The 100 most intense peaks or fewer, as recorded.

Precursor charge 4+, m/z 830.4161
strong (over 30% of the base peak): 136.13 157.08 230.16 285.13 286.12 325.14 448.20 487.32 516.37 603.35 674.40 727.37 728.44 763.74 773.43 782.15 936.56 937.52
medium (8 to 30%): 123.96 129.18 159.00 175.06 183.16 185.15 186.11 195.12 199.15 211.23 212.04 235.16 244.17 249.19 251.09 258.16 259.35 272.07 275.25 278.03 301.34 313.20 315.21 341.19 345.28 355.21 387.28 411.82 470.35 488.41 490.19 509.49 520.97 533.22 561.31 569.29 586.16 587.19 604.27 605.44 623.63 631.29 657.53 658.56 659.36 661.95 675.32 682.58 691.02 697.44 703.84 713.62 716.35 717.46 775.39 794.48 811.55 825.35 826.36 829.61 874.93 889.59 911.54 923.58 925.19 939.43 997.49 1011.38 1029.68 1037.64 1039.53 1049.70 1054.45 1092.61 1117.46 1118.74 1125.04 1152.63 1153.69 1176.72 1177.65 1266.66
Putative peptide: AITSSQGEHQINQMALSPSGTMLYVASGNAVR - very likely, 90%
PTMs: none | Elemental formula: C139H228N42O48S2 | Bonds covered: 15 of 31 | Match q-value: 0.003 | From protein: Kinesin-like protein KIF21B (Kif21b, F1M5N7) | Protein's organism: Rattus norvegicus | Observed mass: 3317.635 Da | Order not shown by the fragments: A1-I2, T3-H9, Q13-M14, A15-M22, A30-V31
Fragment assignments: 136.13 = imm. Y, 157.08 = a2 or y1-H2O, 175.06 = y1, 185.15 = b2, 230.16 = y4^2, 258.16 = a3, 345.28 = y3, 355.21 = b4-H2O, 387.28 = y8^2, 516.37 = y5, 603.35 = y6, 604.27 = y6 M+1, 674.40 = y7, 675.32 = y7 M+1, 763.74 = b14^2, 773.43 = y8, 911.54 = b9, 936.56 = y9, 1039.53 = b10, 1049.70 = y10, 1152.63 = b11, 1266.66 = b12

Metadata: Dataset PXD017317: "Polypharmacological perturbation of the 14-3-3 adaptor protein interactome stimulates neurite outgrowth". The sample comes from Rattus norvegicus. Recorded for this sample: material: cortical neuron lysate; time: 7 days in vitro; extract: GST-14-3-3 epsilon pull-down. enzyme=trypsin. Acquisition instrument: Orbitrap Fusion. MS2 resolution: low (0.5 m/z tolerance).